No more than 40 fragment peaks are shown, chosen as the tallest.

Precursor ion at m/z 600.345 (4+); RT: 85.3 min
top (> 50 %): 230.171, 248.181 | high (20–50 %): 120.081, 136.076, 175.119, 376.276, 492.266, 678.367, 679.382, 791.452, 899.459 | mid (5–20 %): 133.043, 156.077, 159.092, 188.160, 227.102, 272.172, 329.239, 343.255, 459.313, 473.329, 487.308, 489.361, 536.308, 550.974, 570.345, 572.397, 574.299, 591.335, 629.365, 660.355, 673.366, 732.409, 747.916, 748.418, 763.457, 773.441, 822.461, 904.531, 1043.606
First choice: [+229.1629]-FDVSLLHTK[+229.1629]PEVAAQER (99%)
Mods: a TMT 6/10/11-plex tag on the N-terminus and a TMT 6/10/11-plex tag on K9; Molecular formula: C102[13C]8H178N26[15N]2O31; Theoretical neutral mass: 2397.3422 Da; Intensity explained: 54%; Backbone bonds with an ion: 10 of 16; Protein match: Advillin (Avil, O88398); Position in protein: 372-388
Interpreted peaks: immonium F at 120.081; y1 at 175.119; cleaved tag at 230.171; b2 at 492.266; y5 at 574.299; b3 at 591.335; b4-H2O at 660.355; y6 at 673.366; b4 at 678.367; y10 2+ at 679.382; y11 2+ at 747.916; y11 2+ M+1 at 748.418; a5 at 763.457; b5-H2O at 773.441; b5 at 791.452; y8 at 899.459; b6 at 904.531

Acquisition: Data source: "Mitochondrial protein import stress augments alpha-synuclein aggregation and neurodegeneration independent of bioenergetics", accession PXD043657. Derived from Mus musculus. Recorded for this sample: material: spinal cord, Triton X-100 insoluble fraction; extract: 0.5% Triton X-100 insoluble fraction. Digestion: trypsin. Analysis was carried out on Orbitrap Fusion Lumos.